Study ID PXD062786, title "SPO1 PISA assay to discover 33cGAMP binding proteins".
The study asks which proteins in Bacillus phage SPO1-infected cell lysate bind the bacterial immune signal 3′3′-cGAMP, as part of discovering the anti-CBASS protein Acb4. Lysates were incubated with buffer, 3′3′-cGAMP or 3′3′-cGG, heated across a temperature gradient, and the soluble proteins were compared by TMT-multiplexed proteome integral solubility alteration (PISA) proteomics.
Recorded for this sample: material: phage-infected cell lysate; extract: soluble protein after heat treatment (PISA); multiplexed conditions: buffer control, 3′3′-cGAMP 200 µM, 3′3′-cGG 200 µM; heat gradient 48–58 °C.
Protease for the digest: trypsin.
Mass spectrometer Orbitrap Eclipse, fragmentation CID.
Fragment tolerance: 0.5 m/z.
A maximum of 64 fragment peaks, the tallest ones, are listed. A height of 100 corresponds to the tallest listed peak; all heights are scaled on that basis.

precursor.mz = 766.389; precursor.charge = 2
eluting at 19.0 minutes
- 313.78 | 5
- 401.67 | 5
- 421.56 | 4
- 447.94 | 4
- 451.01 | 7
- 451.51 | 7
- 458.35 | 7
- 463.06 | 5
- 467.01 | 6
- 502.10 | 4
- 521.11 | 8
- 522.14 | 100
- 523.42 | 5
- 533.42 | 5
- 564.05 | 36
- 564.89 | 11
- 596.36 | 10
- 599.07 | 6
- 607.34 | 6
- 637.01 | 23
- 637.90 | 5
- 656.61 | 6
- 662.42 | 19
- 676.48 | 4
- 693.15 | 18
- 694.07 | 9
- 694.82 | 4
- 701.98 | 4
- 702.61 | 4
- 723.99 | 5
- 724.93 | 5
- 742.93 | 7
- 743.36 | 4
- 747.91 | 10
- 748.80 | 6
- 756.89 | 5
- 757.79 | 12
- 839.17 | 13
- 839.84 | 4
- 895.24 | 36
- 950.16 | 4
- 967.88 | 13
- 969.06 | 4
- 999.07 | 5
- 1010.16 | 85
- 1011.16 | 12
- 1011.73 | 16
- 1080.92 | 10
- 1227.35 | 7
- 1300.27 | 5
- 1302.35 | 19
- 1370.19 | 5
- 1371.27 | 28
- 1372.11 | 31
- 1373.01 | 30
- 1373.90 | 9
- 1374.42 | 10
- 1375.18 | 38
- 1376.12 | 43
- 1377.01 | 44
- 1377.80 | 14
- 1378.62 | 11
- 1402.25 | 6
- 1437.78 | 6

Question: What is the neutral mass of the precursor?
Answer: The calculation (m/z − 1.00728) × 2 returns 1530.763 Da.

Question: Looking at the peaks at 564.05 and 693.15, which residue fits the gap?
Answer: The spacing comes out at 129.10. That corresponds to glutamate (E), residue mass 129.04.

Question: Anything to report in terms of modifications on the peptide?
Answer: Yes, specifically a TMTpro tag on the N-terminus and a TMTpro tag on K9.

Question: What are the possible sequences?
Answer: (+304.21)-GSDESDDAK(+304.21)
ID confidence: 98%

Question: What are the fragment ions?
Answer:
y2: 522.14
b7: 1010.16
b6: 895.24
b3: 564.05
y3: 637.01
b4: 693.15
y5: 839.17
b7 iso1: 1011.16
b3 iso1: 564.89
b4 iso1: 694.07
y1: 451.01
y3 iso1: 637.90
y6-H2O: 950.16